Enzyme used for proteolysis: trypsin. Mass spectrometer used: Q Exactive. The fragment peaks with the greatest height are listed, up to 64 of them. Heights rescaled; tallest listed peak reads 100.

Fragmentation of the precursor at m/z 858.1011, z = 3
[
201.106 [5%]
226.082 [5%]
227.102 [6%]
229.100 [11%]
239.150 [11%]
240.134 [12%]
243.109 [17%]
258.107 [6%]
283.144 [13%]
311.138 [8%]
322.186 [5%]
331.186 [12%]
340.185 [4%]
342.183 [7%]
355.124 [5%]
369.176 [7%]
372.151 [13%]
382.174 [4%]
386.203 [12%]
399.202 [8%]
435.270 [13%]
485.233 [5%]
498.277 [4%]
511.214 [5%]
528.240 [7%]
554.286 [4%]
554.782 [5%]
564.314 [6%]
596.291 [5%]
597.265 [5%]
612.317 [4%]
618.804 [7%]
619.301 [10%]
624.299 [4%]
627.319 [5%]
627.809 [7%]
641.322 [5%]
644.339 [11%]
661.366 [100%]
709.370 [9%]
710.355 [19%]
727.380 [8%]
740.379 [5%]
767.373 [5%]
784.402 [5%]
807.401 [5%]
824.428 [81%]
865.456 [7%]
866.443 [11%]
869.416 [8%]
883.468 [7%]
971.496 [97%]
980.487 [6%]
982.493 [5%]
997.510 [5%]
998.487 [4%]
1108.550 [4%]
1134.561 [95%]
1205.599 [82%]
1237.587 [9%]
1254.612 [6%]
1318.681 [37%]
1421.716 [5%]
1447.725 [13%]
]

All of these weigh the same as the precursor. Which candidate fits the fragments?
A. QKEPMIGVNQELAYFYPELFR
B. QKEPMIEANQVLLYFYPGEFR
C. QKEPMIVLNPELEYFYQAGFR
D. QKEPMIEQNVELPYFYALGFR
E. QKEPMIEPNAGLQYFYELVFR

A; QKEPMIGVNQELAYFYPELFR. Looking at matched b and y ions, we get 18 for A, 4 for B, 3 for C, 3 for D and 3 for E.

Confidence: confident
Fragment annotation:
internal PM-CO 201.106
internal EP 227.102
internal PM 229.100
b2-H2O 239.150
b2-NH3 240.134
internal NQ 243.109
internal QE 258.107
internal YF-CO 283.144
internal YF 311.138
y2 322.186
y5^2 331.186
internal PEL 340.185
internal PMI 342.183
b3-NH3 369.176
internal NQE 372.151
internal AYF 382.174
b3 386.203
y3 435.270
internal NQEL 485.233
internal PMIGV 498.277
b10-H2O^2 554.286
y4 564.314
b5-H2O 596.291
b5-NH3 597.265
internal PMIGVN 612.317
b11-H2O^2 618.804
b11-NH3^2 619.301
b11^2 627.809
y5-NH3 644.339
y5 661.366
b6-H2O 709.370
b6-NH3 710.355
b6 727.380
b7-NH3 767.373
b7 784.402
y6-NH3 807.401
y6 824.428
b8-H2O 865.456
b8-NH3 866.443
b8 883.468
y7 971.496
b9-NH3 980.487
b9 997.510
b10-NH3 1108.550
y8 1134.561
y9 1205.599
b11-NH3 1237.587
b11 1254.612
y10 1318.681
b13-NH3 1421.716
y11 1447.725